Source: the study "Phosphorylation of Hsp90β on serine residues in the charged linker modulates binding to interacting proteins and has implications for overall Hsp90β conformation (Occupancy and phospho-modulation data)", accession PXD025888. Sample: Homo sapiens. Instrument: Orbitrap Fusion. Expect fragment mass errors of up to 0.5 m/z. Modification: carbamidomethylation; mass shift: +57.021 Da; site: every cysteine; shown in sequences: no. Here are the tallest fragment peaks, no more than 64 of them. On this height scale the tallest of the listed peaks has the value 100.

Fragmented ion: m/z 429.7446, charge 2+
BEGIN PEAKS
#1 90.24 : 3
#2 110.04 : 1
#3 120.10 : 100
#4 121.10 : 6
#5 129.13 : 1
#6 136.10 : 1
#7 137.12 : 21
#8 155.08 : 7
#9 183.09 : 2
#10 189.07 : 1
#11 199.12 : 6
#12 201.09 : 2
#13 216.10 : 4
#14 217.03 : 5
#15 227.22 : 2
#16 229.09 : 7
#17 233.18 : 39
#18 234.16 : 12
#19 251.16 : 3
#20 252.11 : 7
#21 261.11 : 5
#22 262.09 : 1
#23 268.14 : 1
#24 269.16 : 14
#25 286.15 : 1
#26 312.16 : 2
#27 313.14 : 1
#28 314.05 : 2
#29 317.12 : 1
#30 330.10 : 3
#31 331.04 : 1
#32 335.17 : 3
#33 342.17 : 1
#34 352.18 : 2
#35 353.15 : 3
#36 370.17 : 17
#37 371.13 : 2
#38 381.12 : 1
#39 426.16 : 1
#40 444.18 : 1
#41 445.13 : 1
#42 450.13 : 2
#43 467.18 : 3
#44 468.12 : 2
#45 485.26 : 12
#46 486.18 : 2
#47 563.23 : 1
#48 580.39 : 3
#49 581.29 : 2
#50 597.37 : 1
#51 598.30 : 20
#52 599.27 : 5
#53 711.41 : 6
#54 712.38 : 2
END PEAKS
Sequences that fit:
* FLLDTNK[+8.0142] - firm
Mods: a heavy SILAC label on K7; Theoretical neutral mass: 857.4738 Da; Precursor mass error: +1.0 ppm; Backbone bonds with an ion: 6 of 6; Neutral mass: 857.475 Da
Fragment matches: y1 at 155.08 | y2 at 269.16 | y3 at 370.17 | y4 at 485.26 | y5 at 598.30 | y6 at 711.41 | b2 at 261.11 | y1-18 at 137.12 | y2-18 at 251.16 | y2-17 at 252.11 | y3-17 at 353.15 | y4-18 at 467.18 | y5-18 at 580.39 | a2 at 233.18 | y3 13C at 371.13 | y4 13C at 486.18 | y5 13C at 599.27 | y6 13C at 712.38